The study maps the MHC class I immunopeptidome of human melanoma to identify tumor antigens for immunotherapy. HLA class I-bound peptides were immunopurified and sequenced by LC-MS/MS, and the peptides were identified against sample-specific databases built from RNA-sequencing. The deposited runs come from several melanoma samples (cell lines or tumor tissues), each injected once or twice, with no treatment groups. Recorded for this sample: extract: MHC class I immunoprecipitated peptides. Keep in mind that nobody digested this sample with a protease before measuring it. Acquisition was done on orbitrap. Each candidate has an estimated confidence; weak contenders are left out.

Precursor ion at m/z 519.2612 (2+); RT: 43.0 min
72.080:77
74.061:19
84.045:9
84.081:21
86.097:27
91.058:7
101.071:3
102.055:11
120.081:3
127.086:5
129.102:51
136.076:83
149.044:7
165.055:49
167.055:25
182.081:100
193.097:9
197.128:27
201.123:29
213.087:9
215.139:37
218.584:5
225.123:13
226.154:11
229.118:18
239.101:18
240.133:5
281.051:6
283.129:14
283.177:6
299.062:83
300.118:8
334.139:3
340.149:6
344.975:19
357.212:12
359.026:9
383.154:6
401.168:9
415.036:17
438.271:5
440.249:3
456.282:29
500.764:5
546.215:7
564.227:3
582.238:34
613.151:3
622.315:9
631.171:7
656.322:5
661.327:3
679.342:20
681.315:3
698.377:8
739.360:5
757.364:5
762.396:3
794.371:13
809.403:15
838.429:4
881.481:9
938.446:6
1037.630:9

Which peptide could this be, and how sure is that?
- VEKVPDSTY 0.99

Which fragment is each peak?
182.081 = y1 | 283.129 = y2 | 582.238 = y5 | 681.315 = y6 | 809.403 = y7 | 938.446 = y8 | 229.118 = b2 | 357.212 = b3 | 456.282 = b4 | 564.227 = y5-18 | 438.271 = b4-18 | 838.429 = b8-18 | 201.123 = a2 | 300.118 = internal PDS | 401.168 = internal PDST | 440.249 = internal KVPD | 72.080 = V immonium | 74.061 = T immonium | 84.045 = E-18 immonium | 84.081 = K-17 immonium | 102.055 = E immonium | 136.076 = Y immonium
Probably co-isolated: ELDGPKGTGY [z=2] - 239.101 = y2 | 340.149 = y3 | 622.315 = y6 | 679.342 = y7 | 794.371 = y8